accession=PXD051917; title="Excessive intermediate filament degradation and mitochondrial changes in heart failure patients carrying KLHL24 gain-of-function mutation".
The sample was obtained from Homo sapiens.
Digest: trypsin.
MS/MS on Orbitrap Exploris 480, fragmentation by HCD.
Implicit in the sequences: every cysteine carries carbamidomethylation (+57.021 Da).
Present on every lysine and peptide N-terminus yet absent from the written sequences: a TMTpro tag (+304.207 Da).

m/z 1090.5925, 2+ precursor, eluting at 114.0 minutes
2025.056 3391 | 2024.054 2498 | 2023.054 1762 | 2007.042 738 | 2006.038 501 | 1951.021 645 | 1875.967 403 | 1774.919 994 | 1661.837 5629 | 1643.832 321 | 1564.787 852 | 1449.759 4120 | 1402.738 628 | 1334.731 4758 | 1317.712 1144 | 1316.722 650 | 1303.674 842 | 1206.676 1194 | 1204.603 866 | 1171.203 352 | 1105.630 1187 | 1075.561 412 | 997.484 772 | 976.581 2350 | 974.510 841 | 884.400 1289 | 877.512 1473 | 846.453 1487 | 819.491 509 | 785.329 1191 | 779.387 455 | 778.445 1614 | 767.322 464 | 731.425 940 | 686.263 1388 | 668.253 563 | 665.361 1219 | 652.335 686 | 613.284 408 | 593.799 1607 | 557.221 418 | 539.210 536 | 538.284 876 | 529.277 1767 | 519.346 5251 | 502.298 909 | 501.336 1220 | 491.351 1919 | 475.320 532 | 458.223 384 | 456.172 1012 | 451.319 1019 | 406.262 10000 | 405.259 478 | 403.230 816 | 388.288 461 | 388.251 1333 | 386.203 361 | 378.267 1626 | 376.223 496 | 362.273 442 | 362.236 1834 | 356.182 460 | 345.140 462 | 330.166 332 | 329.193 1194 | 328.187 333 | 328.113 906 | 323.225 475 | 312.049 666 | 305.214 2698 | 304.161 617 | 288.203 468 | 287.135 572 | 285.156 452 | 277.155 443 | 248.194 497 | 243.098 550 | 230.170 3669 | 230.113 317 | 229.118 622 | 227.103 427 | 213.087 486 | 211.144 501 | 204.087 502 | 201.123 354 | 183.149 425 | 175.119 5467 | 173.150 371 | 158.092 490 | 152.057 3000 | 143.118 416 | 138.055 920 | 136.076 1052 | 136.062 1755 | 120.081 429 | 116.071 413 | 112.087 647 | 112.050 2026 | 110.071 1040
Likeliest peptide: TLPDDQTEVVIYVVER
ID confidence: 0.99
PTMs: only the fixed ones
Monoisotopic mass: 2179.1697 Da
Precursor mass error: +0.3 ppm
Bonds covered: 15 of 15
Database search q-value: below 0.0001
Source protein: Nucleoporin p54 (NUP54, Q7Z3B4)
Protein positions: 232-247
Measured neutral mass: 2179.170 Da
Ions assigned: immonium R-17 112.087, immonium Y 136.076, y1-17 158.092, y1 175.119, int. LP-28 183.149, int. EV-28 201.123, int. LP 211.144, int. PD 213.087, int. EV 229.118, int. QT 230.113, int. IY 277.155, y2-17 287.135, y2 304.161, whole tag 305.214, int. PDD 328.113, int. EVV 328.187, int. TEV 330.166, int. DQT 345.140, int. VIY 376.223, a1 378.267, y3-17 386.203, y3 403.230, b1 406.262, int. PDDQ 456.172, int. QTEV 458.223, a2 491.351, b2-18 501.336, y4 502.298, b2 519.346, int. PDDQT 557.221, y5 665.361, int. PDDQTE 686.263, b4 731.425, y6 778.445, b5 846.453, y7 877.512, b6 974.510, y8 976.581, b7 1075.561, y9 1105.630, b8 1204.603, y10 1206.676, b9 1303.674, y11-18 1316.722, y11-17 1317.712, y11 1334.731, b10 1402.738, y12 1449.759, y13 1564.787, y14-18 1643.832, y14 1661.837, y15 1774.919